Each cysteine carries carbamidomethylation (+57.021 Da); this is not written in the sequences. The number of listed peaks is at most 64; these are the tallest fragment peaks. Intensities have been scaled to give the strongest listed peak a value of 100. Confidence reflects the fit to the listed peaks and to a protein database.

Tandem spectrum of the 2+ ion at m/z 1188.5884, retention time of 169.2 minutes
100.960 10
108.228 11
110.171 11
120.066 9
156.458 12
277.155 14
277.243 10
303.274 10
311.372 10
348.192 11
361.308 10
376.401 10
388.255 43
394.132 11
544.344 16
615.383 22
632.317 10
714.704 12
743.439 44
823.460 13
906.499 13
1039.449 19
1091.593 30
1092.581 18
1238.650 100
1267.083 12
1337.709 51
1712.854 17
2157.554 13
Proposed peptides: {"IYASQTDQMVFNAYQAGVGALK at M+1": 0.85}
PTMs: none; Calculated monoisotopic mass: 2374.1627 Da; Bond coverage: 10 of 21; Protein's organism: Homo sapiens; Neutral mass: 2375.162 Da (M+1 peak)
Identified fragments: 277.155 [b2] | 348.192 [b3] | 388.255 [y4] | 544.344 [y6] | 615.383 [y7] | 743.439 [y8] | 906.499 [y9] | 1091.593 [y11] | 1238.650 [y12] | 1337.709 [y13]

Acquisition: The sample was prepared from Homo sapiens. Protein digestion was performed with trypsin. Fragmentation was carried out by HCD.